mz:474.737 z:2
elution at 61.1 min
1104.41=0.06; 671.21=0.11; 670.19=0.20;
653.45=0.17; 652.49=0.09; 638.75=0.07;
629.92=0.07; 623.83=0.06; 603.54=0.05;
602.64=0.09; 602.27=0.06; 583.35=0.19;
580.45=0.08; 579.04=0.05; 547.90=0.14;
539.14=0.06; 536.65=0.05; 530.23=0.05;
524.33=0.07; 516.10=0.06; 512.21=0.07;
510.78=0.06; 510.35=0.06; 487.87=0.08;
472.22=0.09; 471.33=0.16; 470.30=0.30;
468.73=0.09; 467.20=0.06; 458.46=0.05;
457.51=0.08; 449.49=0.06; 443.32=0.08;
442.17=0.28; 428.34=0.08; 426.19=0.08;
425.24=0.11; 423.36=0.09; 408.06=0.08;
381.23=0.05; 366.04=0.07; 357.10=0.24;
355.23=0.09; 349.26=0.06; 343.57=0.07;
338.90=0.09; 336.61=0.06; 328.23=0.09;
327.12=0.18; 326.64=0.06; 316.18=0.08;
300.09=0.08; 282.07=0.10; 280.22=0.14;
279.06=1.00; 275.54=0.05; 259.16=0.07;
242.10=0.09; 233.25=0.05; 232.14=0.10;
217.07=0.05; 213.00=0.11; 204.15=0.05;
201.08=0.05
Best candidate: DPSGILSPY
How sure: 99%
Competing matches: none in contention
Modified residues: none
Molecular formula: C43H65N9O15
Calculated mass: 947.4600 Da
Share of listed intensity explained: 39%
Cleavages seen: 6 of 8
Protein match: Cinnamyl alcohol dehydrogenase 5 (CAD5, O49482)
Location: 17-25
Species: Arabidopsis thaliana
Residues whose order the peaks leave open: D1-P2, P8-Y9
Fragment annotation: 213.00 = b2, 279.06 = y2, 282.07 = b3-H2O, 300.09 = b3, 357.10 = b4, 366.04 = y3, 442.17 = a5, 470.30 = b5, 583.35 = b6, 670.19 = b7, 671.21 = b7 isotope

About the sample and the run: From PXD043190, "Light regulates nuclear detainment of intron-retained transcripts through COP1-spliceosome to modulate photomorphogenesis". Organism: Arabidopsis thaliana. Proteins were subjected to digestion with trypsin. Fragmentation by HCD; spectra measured on Orbitrap Fusion. The fragment scans are low resolution (about ±0.5 m/z).